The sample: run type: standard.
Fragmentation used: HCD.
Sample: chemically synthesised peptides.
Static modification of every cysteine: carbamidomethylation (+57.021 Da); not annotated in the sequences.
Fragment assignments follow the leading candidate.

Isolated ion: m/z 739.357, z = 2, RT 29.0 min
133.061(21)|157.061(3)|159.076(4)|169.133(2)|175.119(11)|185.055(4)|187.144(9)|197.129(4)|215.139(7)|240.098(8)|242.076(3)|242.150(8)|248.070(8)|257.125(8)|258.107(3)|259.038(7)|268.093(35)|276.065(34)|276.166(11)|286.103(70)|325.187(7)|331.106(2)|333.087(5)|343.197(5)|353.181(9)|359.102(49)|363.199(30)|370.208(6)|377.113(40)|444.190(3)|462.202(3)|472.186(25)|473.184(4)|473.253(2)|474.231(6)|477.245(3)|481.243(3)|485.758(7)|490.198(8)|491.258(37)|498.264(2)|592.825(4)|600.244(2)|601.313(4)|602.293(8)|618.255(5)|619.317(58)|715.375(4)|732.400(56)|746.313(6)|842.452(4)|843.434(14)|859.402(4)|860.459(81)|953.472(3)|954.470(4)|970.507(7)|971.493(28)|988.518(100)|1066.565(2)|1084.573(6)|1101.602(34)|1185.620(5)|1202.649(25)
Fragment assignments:
  175.119 y(1)
  276.166 y(2)
  363.199 y(3)
  491.258 y(4)
  619.317 y(5)
  732.400 y(6)
  860.459 y(7)
  988.518 y(8)
  1101.602 y(9)
  1202.649 y(10)
  276.065 b(2)
  377.113 b(3)
  490.198 b(4)
  618.255 b(5)
  746.313 b(6)
  859.402 b(7)
  474.231 y(4)-NH3
  602.293 y(5)-NH3
  715.375 y(6)-NH3
  842.452 y(7)-H2O
  843.434 y(7)-NH3
  970.507 y(8)-H2O
  971.493 y(8)-NH3
  485.758 y(8)-H2O 2+
  1084.573 y(9)-NH3
  1185.620 y(10)-NH3
  592.825 y(10)-H2O 2+
  359.102 b(3)-H2O
  472.186 b(4)-H2O
  600.244 b(5)-H2O
  248.070 a(2)
  462.202 a(4)
  187.144 internal-TL-CO
  197.129 internal-TL-H2O
  215.139 internal-TL
  242.150 internal-LQ
  257.125 internal-QQ
  325.187 internal-TLQ-H2O
  343.197 internal-TLQ
  370.208 internal-LQQ
  498.264 internal-QQLQ
Call: DCTLQQLQQSTR, firm
Calculated monoisotopic mass: 1476.6991 Da; Bonds covered: 10 of 11; Measured neutral mass: 1476.699 Da; Residues the ladder does not order: D1-C2